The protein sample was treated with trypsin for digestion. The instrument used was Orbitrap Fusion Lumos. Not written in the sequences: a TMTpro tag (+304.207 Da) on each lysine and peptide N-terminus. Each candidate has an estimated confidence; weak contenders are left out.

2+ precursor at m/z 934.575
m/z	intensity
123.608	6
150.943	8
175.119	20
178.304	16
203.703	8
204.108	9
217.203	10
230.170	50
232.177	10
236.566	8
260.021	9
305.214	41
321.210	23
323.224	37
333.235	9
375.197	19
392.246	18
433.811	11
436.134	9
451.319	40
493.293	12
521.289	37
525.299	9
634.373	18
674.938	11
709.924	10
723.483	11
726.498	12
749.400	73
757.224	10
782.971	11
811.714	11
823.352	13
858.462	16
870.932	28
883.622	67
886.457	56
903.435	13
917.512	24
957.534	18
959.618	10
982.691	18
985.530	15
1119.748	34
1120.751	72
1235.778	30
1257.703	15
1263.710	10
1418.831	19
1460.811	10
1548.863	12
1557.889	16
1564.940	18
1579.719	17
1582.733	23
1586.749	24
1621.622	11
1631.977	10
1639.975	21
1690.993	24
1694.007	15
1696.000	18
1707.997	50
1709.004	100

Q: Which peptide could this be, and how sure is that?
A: SEIDHVKK (99%)

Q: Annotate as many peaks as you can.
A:
| m/z | ion |
|---|---|
| 451.32 | y1 |
| 883.62 | y2 |
| 982.69 | y3 |
| 1119.75 | y4 |
| 392.25 | b1 |
| 521.29 | b2 |
| 634.37 | b3 |
| 749.40 | b4 |
| 886.46 | b5 |
| 985.53 | b6 |
| 493.29 | a2 |
| 858.46 | a5 |
| 957.53 | a6 |
| 305.21 | whole tag |

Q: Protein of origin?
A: Keratin, type II cytoskeletal 6A (Krt6a, P50446), residues 382 to 389; it is shared, with other genes numbering 4.

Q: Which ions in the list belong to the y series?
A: y1, y2, y3 and y4.